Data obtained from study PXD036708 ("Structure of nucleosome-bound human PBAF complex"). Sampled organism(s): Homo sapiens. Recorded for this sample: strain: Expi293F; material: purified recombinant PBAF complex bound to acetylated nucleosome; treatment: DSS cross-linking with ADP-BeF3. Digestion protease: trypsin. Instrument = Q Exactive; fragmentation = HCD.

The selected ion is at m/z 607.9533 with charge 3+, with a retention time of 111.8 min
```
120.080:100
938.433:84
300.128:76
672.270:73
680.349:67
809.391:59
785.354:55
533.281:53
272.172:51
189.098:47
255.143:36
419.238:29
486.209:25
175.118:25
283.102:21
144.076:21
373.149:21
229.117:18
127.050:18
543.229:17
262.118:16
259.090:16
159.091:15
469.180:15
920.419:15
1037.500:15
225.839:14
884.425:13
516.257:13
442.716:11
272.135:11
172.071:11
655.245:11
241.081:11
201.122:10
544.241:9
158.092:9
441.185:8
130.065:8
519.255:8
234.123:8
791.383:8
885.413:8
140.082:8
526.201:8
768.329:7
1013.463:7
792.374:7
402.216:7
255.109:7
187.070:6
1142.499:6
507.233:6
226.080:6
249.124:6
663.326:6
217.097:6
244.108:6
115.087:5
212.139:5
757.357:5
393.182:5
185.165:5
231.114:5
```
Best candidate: [+57.0215]-NQWGEIVEEFNFPR (prob. 70%)
Precursor neutral mass: 1820.838 Da
Fragment assignments:
```
120.080:100 (immonium F)
938.433:84 (y7)
300.128:76 (b2)
672.270:73 (b5)
680.349:67 (y5)
809.391:59 (y6)
785.354:55 (b6)
533.281:53 (y4)
272.172:51 (y2)
189.098:47 (unassigned)
255.143:36 (y2-17)
419.238:29 (y3)
486.209:25 (b3)
175.118:25 (y1)
283.102:21 (b2-17)
144.076:21 (a1)
373.149:21 (internal WGE)
229.117:18 (internal VE)
127.050:18 (unassigned)
543.229:17 (b4)
262.118:16 (internal FN)
259.090:16 (internal EE)
159.091:15 (immonium W)
469.180:15 (b3-17)
920.419:15 (y7-18)
1037.500:15 (y8)
225.839:14 (unassigned)
884.425:13 (b7)
516.257:13 (y4-17)
442.716:11 (unassigned)
272.135:11 (a2)
172.071:11 (b1)
655.245:11 (b5-17)
241.081:11 (internal EE-18)
201.122:10 (internal VE-28)
544.241:9 (unassigned)
158.092:9 (y1-17)
441.185:8 (unassigned)
130.065:8 (unassigned)
519.255:8 (y8^2)
234.123:8 (internal FN-28)
791.383:8 (y6-18)
885.413:8 (unassigned)
140.082:8 (unassigned)
526.201:8 (b4-17)
768.329:7 (b6-17)
1013.463:7 (b8)
792.374:7 (unassigned)
402.216:7 (y3-17)
255.109:7 (unassigned)
187.070:6 (internal GE)
1142.499:6 (b9)
507.233:6 (unassigned)
226.080:6 (unassigned)
249.124:6 (unassigned)
663.326:6 (y5-17)
217.097:6 (unassigned)
244.108:6 (internal WG)
115.087:5 (unassigned)
212.139:5 (unassigned)
757.357:5 (a6)
393.182:5 (unassigned)
185.165:5 (unassigned)
231.114:5 (unassigned)
```